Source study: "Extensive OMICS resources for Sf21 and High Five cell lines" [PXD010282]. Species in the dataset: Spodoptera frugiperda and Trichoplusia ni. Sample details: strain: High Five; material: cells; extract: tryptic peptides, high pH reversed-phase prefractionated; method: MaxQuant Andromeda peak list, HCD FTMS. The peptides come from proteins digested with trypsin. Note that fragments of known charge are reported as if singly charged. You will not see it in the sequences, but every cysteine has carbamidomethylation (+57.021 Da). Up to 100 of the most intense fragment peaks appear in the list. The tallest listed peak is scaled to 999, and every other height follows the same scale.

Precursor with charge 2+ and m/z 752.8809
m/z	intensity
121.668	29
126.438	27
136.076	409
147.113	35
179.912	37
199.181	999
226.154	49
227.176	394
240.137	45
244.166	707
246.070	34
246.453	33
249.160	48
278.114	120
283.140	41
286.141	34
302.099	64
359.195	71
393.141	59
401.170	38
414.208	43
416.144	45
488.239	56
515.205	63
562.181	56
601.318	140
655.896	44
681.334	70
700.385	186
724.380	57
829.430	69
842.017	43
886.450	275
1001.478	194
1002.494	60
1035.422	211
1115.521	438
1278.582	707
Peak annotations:
136.076	immonium Y
147.113	y1+
199.181	a2+
226.154	y2-H2O+
227.176	b2+
244.166	y2+
278.114	int. YN
286.141	int. GEV
302.099	int. DGE
359.195	y3+
393.141	int. YND
416.144	int. NDGE
488.239	y4+
601.318	y5+
700.385	y6+
829.430	y7+
886.450	y8+
1001.478	y9+
1115.521	y10+
1278.582	y11+
Peptide call: LIYNDGEVIEDPK - 99%
Calculated mass: 1503.7457 Da; Bond coverage: 11 of 12; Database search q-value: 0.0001; Protein's organism: Trichoplusia ni; Order not shown by the fragments: none